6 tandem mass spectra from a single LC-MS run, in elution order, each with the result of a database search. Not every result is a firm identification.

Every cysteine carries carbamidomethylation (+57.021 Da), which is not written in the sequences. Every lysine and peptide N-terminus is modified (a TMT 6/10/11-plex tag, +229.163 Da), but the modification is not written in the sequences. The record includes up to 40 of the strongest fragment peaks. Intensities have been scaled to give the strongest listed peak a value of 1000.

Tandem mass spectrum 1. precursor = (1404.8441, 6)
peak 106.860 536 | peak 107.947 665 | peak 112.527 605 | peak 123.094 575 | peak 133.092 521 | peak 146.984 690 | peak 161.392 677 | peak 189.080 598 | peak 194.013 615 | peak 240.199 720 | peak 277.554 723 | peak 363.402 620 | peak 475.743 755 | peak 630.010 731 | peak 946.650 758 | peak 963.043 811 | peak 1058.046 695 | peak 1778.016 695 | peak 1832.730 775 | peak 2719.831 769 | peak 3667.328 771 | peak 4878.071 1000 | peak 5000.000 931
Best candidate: unassigned

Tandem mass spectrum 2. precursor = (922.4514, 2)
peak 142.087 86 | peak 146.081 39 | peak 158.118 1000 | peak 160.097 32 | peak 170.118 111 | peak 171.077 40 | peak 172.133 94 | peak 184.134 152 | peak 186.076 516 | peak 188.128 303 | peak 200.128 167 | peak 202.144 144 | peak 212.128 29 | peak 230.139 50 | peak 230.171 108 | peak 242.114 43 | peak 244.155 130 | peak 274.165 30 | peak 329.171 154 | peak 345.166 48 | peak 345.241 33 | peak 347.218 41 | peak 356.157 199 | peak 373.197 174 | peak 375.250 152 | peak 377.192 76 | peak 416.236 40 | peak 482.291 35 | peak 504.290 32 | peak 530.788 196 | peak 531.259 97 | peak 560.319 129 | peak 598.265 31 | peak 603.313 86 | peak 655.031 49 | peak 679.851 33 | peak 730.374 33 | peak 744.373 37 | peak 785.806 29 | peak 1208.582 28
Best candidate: unknown

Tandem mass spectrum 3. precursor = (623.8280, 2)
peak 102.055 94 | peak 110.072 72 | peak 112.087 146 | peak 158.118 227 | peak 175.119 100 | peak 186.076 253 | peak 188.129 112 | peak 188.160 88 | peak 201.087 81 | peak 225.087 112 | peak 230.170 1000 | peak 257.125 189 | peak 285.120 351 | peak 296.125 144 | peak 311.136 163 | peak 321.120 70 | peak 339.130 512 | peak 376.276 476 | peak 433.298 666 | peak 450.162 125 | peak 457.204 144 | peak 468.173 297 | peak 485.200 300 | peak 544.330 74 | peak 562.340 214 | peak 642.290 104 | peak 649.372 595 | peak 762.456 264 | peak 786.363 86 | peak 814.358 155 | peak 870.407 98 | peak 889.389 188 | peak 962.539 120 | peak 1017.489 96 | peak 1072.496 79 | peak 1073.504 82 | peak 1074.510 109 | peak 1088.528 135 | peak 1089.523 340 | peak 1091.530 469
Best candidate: unassigned

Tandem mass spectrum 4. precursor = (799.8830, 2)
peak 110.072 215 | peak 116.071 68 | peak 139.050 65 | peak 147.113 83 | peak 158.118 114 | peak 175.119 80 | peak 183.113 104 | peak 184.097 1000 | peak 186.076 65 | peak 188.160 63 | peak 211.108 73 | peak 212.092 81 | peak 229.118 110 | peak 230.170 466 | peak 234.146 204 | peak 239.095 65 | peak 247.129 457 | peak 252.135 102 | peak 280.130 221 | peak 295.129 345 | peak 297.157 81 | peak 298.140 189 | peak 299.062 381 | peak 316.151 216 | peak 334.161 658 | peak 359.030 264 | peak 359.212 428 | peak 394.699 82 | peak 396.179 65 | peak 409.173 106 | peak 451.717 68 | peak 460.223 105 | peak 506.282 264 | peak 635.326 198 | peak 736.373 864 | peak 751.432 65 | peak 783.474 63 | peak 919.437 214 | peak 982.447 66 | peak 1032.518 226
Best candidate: no confident match

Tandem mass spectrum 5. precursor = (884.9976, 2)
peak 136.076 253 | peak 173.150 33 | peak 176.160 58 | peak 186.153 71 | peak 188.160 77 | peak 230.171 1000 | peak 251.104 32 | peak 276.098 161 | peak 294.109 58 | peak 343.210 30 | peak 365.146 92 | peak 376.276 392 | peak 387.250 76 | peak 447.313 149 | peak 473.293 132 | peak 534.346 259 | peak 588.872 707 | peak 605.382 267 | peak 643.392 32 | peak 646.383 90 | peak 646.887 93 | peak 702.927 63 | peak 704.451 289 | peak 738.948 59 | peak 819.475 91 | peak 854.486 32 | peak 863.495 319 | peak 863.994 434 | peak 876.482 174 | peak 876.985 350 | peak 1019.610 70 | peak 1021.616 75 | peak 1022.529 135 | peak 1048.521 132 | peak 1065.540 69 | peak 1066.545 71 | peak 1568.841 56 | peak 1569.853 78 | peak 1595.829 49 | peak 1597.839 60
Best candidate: no peptide assigned

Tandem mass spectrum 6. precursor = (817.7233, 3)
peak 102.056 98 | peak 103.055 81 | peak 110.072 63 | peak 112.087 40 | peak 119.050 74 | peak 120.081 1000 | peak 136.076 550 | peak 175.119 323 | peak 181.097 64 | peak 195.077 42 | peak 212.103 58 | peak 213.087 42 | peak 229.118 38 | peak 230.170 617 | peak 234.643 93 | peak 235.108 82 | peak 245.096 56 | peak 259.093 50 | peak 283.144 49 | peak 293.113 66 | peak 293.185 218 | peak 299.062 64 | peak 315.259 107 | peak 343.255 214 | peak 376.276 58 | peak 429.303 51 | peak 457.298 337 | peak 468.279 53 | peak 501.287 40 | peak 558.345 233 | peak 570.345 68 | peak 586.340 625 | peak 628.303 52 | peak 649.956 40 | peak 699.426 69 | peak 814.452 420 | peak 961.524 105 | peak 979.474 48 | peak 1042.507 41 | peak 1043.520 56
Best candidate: no confident match

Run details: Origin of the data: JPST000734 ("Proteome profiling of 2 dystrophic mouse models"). Species: Mus musculus. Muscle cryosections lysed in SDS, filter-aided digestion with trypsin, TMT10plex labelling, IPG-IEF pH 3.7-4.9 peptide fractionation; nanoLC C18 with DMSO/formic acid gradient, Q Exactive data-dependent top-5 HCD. Protease: trypsin. These are HCD spectra acquired on Q Exactive.